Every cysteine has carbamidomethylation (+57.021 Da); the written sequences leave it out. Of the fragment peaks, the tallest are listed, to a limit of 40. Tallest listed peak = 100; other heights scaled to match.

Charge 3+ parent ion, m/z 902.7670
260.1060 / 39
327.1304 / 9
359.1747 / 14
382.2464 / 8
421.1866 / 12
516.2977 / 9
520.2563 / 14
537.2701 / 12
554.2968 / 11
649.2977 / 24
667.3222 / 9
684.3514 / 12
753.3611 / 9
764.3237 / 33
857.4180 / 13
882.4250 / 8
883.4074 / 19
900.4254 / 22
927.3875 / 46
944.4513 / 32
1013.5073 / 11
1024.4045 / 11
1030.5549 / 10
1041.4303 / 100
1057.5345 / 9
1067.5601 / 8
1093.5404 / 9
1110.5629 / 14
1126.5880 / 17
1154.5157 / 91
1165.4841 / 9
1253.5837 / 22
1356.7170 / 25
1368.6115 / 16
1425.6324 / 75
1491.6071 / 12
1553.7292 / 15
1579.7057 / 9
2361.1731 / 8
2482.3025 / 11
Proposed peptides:
1. YHGEPLPFGAQAEVVEQNRHSANR 0.35
2. something else 0.65
Assignments: 1093.5404 is y(9)-H2O, 1110.5629 is y(20)^2

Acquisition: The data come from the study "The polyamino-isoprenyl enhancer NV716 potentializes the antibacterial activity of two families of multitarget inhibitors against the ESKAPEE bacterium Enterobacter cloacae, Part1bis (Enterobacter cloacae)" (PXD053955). Species: Enterobacter cloacae. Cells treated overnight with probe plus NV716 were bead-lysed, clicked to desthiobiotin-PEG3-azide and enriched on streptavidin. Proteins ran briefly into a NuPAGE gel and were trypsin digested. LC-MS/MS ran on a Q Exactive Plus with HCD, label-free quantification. The protease here was trypsin. Spectra from Q Exactive Plus. Peaks come from MaxQuant's processed lists, in which most multiply charged fragments are given as 1+.